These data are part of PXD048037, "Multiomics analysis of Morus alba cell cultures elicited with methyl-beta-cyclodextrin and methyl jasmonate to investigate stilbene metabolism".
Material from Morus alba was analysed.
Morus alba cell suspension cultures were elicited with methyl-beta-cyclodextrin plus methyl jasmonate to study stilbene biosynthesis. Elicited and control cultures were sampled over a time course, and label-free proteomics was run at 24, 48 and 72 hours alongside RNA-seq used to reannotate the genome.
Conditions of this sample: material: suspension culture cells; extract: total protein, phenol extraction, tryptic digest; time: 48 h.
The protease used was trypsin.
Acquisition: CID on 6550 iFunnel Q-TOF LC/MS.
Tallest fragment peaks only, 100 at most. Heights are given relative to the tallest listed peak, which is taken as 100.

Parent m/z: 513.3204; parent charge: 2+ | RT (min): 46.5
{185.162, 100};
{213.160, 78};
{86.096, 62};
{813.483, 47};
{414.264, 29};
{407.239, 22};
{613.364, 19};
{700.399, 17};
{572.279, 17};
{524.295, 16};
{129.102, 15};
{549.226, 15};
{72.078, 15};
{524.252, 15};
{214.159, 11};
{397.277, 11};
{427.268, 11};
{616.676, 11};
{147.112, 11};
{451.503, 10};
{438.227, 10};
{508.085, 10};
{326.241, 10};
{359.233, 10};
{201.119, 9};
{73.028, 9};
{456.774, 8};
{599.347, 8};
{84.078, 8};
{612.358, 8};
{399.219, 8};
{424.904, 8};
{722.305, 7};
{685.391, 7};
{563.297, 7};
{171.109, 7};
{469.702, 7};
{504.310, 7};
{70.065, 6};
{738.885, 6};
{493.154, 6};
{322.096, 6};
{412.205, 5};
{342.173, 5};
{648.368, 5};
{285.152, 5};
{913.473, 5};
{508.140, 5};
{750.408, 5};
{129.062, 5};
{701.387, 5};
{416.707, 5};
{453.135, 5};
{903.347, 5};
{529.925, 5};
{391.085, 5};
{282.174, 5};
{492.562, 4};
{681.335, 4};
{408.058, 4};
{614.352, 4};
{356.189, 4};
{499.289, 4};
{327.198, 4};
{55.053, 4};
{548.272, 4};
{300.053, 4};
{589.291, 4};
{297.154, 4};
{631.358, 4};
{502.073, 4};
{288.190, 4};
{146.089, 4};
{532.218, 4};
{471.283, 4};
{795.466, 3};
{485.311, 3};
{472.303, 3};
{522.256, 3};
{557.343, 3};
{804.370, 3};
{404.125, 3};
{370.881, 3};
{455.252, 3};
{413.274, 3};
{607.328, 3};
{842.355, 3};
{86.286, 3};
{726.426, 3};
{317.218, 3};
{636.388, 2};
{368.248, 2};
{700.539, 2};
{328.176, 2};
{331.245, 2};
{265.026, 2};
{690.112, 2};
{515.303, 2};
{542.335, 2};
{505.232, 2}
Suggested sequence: IVLSGAAPLGK (prob. 99%)
Mass error: -1.8 ppm
Cleavages seen: 8 of 10
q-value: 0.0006
Stretches of unproven order: G5-A6, L9-G10
Matched peaks: imm P = 70.065, imm V = 72.078, imm L/I = 86.096, y1-H2O+ = 129.102, y1+ = 147.112, a2+ = 185.162, b2+ = 213.160, int GAAP = 297.154, y3+ = 317.218, b3+ = 326.241, y9++ = 407.239, b4+ = 413.274, y4+ = 414.264, y10++ = 456.774, y5+ = 485.311, precursor-H2O++ = 504.310, y7+ = 613.364, y8+ = 700.399, y9-H2O+ = 795.466, y9+ = 813.483